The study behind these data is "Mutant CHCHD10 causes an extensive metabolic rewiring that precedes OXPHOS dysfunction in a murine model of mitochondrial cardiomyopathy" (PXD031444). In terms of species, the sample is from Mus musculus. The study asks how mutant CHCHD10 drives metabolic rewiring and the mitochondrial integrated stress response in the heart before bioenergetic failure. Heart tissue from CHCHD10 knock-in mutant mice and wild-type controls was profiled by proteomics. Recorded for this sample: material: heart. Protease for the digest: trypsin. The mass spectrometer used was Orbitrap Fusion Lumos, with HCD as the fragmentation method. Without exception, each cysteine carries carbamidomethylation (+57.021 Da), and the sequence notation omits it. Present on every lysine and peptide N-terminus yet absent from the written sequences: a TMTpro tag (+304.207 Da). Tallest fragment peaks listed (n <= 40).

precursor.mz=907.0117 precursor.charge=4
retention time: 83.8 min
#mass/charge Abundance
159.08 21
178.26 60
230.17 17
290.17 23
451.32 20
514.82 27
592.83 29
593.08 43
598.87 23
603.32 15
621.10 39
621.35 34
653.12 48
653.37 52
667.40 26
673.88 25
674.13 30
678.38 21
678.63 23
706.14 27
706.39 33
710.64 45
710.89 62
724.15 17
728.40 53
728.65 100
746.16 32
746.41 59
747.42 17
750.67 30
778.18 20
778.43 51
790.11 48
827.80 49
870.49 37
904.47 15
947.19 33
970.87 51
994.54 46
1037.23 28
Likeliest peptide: AKGYPAHTEEDKQIQTEAAQLLTGL (confident)
Modified residues: only the fixed ones; Elemental formula: C142[13C]21H265N35[15N]6O50; Error: +5.4 ppm; Intensity explained: 31%; Cleavages seen: 13 of 24; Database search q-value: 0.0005; Species: Mus musculus; Neutral mass: 3624.018 Da; Stretches of unproven order: A1-Y4, P5-A6, T8-D11, T16-E17, T23-L25
What each peak is:
y3+: 290.17
b4++: 514.82
b6++: 598.87
b11+++: 603.32
b7++: 667.40
b12+++: 747.42
b13+++: 790.11
b14+++: 827.80
b15+++: 870.49
b11++: 904.47
b17+++: 947.19
b18+++: 970.87
b19+++: 994.54
b20+++: 1037.23